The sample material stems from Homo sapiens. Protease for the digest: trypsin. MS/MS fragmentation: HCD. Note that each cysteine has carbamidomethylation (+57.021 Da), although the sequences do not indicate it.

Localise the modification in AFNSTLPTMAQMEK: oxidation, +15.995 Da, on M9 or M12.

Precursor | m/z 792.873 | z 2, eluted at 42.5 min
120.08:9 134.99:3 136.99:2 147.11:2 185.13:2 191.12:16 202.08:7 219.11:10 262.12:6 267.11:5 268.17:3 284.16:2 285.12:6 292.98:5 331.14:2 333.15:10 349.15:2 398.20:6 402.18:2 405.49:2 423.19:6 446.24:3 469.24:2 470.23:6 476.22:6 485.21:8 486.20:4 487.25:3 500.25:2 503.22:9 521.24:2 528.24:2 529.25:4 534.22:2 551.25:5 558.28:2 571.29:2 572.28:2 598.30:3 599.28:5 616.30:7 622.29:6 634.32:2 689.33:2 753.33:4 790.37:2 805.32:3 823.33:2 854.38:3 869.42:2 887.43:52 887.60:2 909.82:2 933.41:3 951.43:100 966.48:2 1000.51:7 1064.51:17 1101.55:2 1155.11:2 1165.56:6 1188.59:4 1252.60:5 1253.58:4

The location is M12: AFNSTLPTMAQM(ox)EK. Modification at M12 explains y3 at 423.19, y4 at 551.25 and y5 at 622.29; modification at M9 does not.

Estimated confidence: 99%
Peak identities: [(120.08, "imm F"), (147.11, "y1"), (191.12, "a2"), (202.08, "internal-NS"), (219.11, "b2"), (262.12, "internal-FN"), (331.14, "internal-FNS-H2O"), (333.15, "b3"), (349.15, "internal-FNS"), (402.18, "b4-H2O"), (423.19, "y3"), (476.22, "y8²⁺"), (487.25, "y4-CH4SO"), (503.22, "b5-H2O"), (521.24, "b5"), (529.25, "internal-PTMAQ"), (534.22, "y4-NH3"), (551.25, "y4"), (558.28, "y5-CH4SO"), (616.30, "b6-H2O"), (622.29, "y5"), (634.32, "b6"), (689.33, "y6-CH4SO"), (753.33, "y6"), (854.38, "y7"), (887.43, "y8-CH4SO"), (933.41, "y8-H2O"), (951.43, "y8"), (1000.51, "y9-CH4SO"), (1064.51, "y9"), (1165.56, "y10"), (1188.59, "y11-CH4SO"), (1252.60, "y11")]